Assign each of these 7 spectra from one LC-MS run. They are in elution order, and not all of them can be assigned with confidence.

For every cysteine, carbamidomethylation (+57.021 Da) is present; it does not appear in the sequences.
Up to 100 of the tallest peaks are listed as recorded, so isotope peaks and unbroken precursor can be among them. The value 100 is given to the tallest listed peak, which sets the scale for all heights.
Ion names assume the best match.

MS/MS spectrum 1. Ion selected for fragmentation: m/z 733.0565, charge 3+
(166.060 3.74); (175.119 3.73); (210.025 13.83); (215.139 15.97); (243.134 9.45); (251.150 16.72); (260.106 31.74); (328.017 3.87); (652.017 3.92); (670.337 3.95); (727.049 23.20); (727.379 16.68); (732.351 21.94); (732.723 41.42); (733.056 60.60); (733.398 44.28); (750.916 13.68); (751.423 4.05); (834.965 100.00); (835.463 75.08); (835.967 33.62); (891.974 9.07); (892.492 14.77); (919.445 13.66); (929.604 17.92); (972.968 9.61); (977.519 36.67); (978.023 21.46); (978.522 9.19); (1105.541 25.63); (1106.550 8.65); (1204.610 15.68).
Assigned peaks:
| m/z | ion |
|---|---|
| 175.119 | y1 |
| 215.139 | a2 |
| 243.134 | b2 |
| 652.017 | y19^3 |
| 727.049 | precursor-NH3^3 |
| 727.379 | precursor-NH3^3 M+1 |
| 732.723 | precursor^3 |
| 733.056 | precursor^3 M+1 |
| 750.916 | y14^2 |
| 751.423 | y14^2 M+1 |
| 834.965 | y16^2 |
| 835.463 | y16^2 M+1 |
| 835.967 | y16^2 M+2 |
| 977.519 | y19^2 |
| 978.023 | y19^2 M+1 |
| 978.522 | y19^2 M+2 |
Peptide matches: {"LEGNNPAGSVKDRPALSMIAR picked at isotope +1": "90%"}
Protein: Cysteine synthase (cysM, Q88MC0)
Position in protein: 35-55
Order not shown by the fragments: L1-E2, G3-N5, P6-A7, G8-A20

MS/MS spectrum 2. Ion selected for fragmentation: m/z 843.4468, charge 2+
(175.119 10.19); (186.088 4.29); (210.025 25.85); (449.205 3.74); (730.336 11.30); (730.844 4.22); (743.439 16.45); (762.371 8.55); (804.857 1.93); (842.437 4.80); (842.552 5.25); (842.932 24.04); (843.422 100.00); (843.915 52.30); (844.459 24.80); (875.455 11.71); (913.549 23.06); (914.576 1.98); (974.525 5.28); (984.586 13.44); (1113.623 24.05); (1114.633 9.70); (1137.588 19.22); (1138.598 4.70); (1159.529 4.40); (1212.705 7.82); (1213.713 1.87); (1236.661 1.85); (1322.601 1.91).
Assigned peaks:
| m/z | ion |
|---|---|
| 175.119 | y1 |
| 186.088 | b2 |
| 743.439 | y7 |
| 913.549 | y9 |
| 984.586 | y10 |
| 1113.623 | y11 |
| 1114.633 | y11 M+1 |
| 1212.705 | y12 |
| 1213.713 | y12 M+1 |
Peptide matches: {"NAGTEVEAGLSSPALIR picked at isotope +1": "85%"}
Protein: Glutathione hydrolase proenzyme (PP_3535, Q88H30)
Position in protein: 537-553
Order not shown by the fragments: N1-A2, G3-E5, G9-L10, S11-I16

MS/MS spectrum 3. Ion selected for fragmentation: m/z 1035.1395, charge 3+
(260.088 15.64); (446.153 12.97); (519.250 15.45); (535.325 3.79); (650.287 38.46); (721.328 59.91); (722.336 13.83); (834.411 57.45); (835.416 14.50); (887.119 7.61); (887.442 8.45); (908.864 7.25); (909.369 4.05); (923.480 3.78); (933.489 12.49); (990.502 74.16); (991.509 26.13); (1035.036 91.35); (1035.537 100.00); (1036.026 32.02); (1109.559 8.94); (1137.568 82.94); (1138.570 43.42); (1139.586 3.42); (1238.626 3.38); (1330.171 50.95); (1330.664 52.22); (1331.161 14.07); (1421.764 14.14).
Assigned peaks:
| m/z | ion |
|---|---|
| 519.250 | y4 |
| 650.287 | y5 |
| 721.328 | y6 |
| 722.336 | y6 M+1 |
| 834.411 | y7 |
| 835.416 | y7 M+1 |
| 990.502 | y9 |
| 991.509 | y9 M+1 |
| 1137.568 | y10 |
| 1138.570 | y10 M+1 |
Peptide matches: {"ATSMSYAYTDKNSEESSIFGVLAMTNER picked at isotope +1": "90%"}
Protein: Protein OrfX2/OrfX3/P47 domain-containing protein (PP_2006, Q88LC9)
Position in protein: 248-275
Order not shown by the fragments: A1-I18, G20-V21, T25-R28

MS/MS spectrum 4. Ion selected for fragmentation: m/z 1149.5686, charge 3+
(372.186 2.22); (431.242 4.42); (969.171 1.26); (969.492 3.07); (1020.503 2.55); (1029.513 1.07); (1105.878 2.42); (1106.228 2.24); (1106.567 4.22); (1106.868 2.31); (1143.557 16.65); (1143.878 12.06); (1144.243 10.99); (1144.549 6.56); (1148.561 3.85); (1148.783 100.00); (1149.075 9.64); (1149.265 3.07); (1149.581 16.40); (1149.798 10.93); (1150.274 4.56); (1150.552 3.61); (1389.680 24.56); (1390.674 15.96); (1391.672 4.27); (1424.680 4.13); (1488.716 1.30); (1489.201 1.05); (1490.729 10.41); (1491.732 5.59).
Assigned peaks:
| m/z | ion |
|---|---|
| 372.186 | b4 |
| 431.242 | y3 |
| 969.492 | b17-H2O^2 |
| 1020.503 | y8 |
| 1029.513 | b9-NH3 |
| 1143.557 | precursor-NH3^3 |
| 1389.680 | y12 |
| 1390.674 | y12 M+1 |
| 1391.672 | y12 M+2 |
| 1490.729 | y13 |
| 1491.732 | y13 M+1 |
Peptide matches: {"QSGVVKWFNDEKGYGFITPQSGDDLFVHFK picked at isotope +1": "50%", "QSGVVKWFN(+0.98)DEKGYGFITPQSGDDLFVHFK": "5%"}
Deamidation and a 13C precursor both add about 1 Da.

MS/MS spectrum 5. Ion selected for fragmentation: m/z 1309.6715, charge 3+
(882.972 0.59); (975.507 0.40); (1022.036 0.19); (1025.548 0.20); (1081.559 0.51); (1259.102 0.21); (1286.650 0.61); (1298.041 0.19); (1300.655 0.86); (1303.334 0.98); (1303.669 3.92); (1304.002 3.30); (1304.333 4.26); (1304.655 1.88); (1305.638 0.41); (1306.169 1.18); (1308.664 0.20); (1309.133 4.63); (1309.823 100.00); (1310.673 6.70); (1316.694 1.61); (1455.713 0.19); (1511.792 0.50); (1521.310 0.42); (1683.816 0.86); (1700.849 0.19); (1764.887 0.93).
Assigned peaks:
| m/z | ion |
|---|---|
| 882.972 | y17^2 |
| 1286.650 | y24^2 |
| 1303.669 | precursor-H2O^3 |
| 1304.002 | precursor-H2O^3 M+1 |
| 1304.333 | precursor-H2O^3 M+2 |
| 1306.169 | b25^2 |
| 1316.694 | y13 |
| 1455.713 | y27-H2O^2 |
| 1511.792 | b29^2 |
| 1521.310 | y28^2 |
| 1764.887 | y17 |
Peptide matches: {"KGSGVVTAADIQLDHDVEIVN(+0.98)PDHVIANLASNGALNMK": "30%", "KGSGVVTAADIQLDHDVEIVNPDHVIANLASNGALNMK picked at isotope +1": "10%"}
Deamidation and a 13C precursor both add about 1 Da.

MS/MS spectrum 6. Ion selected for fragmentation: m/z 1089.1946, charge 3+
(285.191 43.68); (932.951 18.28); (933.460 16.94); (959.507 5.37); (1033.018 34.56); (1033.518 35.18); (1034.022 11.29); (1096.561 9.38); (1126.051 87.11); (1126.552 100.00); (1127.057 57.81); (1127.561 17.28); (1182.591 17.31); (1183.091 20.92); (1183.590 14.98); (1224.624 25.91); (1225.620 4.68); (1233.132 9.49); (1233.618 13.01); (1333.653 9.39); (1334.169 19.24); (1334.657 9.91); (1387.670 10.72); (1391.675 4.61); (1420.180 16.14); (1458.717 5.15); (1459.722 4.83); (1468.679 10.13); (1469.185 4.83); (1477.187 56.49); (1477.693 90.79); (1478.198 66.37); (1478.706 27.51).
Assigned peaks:
| m/z | ion |
|---|---|
| 932.951 | y17^2 |
| 933.460 | y17^2 M+1 |
| 959.507 | y8 |
| 1033.018 | y19^2 |
| 1033.518 | y19^2 M+1 |
| 1034.022 | y19^2 M+2 |
| 1096.561 | y9 |
| 1126.051 | y20^2 |
| 1126.552 | y20^2 M+1 |
| 1127.057 | y20^2 M+2 |
| 1127.561 | y20^2 M+3 |
| 1182.591 | y21^2 |
| 1183.091 | y21^2 M+1 |
| 1183.590 | y21^2 M+2 |
| 1224.624 | y11 |
| 1225.620 | y11 M+1 |
| 1233.132 | y22^2 |
| 1334.169 | y24^2 |
| 1387.670 | y12 |
| 1391.675 | y25^2 |
| 1420.180 | y26^2 |
| 1458.717 | y13 |
| 1459.722 | y13 M+1 |
| 1468.679 | y27-NH3^2 |
| 1469.185 | y27-NH3^2 M+1 |
| 1477.187 | y27^2 |
| 1477.693 | y27^2 M+1 |
| 1478.198 | y27^2 M+2 |
| 1478.706 | y27^2 M+3 |
Peptide matches: {"AAGLNGDSN(+0.98)TIWSLAATYAYGAHSFTLAHQR": "30%", "AAGLNGDSN(+0.98)TIWSLAATYAYGAHSFTIAHQR": "30%", "AAGLN(+0.98)GDSNTIWSLAATYAYGAHSFTLAHQR": "20%"}

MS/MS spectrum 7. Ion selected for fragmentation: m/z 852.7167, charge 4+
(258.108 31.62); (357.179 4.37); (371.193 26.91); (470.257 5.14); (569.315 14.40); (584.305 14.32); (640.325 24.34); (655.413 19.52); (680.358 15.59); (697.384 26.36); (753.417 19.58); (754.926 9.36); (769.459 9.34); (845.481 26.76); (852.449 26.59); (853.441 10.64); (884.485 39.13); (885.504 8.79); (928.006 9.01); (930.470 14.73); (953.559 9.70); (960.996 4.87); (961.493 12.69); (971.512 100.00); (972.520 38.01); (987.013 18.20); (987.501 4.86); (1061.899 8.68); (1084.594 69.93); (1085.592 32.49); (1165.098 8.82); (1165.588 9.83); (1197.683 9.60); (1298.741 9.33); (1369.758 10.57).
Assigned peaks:
| m/z | ion |
|---|---|
| 258.108 | b3 |
| 371.193 | b4 |
| 470.257 | b5 |
| 584.305 | b6 |
| 655.413 | y6 |
| 680.358 | b7-NH3 |
| 697.384 | b7 |
| 769.459 | y7 |
| 884.485 | y8 |
| 928.006 | y18^2 |
| 971.512 | y9 |
| 972.520 | y9 M+1 |
| 1084.594 | y10 |
| 1085.592 | y10 M+1 |
| 1197.683 | y11 |
| 1298.741 | y12 |
| 1369.758 | y13 |
Peptide matches: {"GAEIVNLTGGLATNQIPTTSVATLISDNPAQLVK picked at isotope +1": "85%"}
Protein: Dipeptidase (PP_0203, Q88RC9)
Position in protein: 294-327
Order not shown by the fragments: G1-E3, T8-I16, P17-V21, P29-K34

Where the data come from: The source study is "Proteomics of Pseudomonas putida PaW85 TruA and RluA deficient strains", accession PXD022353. The sample was obtained from Pseudomonas putida KT2440. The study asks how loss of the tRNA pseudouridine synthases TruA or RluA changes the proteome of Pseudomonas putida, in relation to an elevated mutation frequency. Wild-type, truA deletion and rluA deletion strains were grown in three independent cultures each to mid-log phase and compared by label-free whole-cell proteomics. Sample conditions: strain: PaW85 (KT2440 isogenic); material: whole cells; genotype: truA deletion; medium: M9 glucose + casamino acids; time: mid-log phase. Digestion was done with trypsin. Instrument of acquisition: LTQ Orbitrap XL.